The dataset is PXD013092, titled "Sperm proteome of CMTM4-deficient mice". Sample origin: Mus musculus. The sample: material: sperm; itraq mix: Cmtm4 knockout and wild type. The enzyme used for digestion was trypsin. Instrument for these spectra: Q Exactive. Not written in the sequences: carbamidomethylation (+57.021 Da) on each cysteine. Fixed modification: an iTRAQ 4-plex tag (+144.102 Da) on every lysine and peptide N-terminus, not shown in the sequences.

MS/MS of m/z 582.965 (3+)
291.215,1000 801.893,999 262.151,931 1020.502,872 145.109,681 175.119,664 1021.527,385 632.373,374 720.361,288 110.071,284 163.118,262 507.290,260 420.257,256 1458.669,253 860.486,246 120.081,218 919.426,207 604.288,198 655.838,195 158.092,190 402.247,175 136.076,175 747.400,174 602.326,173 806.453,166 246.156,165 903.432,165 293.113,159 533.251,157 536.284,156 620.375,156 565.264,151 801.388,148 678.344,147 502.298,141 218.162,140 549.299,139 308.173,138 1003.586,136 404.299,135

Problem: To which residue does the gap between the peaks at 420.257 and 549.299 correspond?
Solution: The spacing comes out at 129.042. That corresponds to glutamate (E), residue mass 129.043.

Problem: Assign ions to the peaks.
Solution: 120.081 -> F immonium; 136.076 -> Y immonium; 145.109 -> cleaved tag; 291.215 -> y(1); 308.173 -> b(1); 402.247 -> y(2)-H2O; 420.257 -> y(2); 536.284 -> b(3); 549.299 -> y(3); 655.838 -> y(9)++; 678.344 -> y(4); 720.361 -> y(10)++

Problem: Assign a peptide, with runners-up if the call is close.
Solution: YEVFRTEEEEK
Assignment confidence: 0.99

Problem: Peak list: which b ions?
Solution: b1 and b3.

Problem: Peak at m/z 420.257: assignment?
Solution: m/z 420.257 represents y(2), namely the last 2 residues (EK), charge 1+.

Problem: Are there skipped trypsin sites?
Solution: After R5; 1 in total.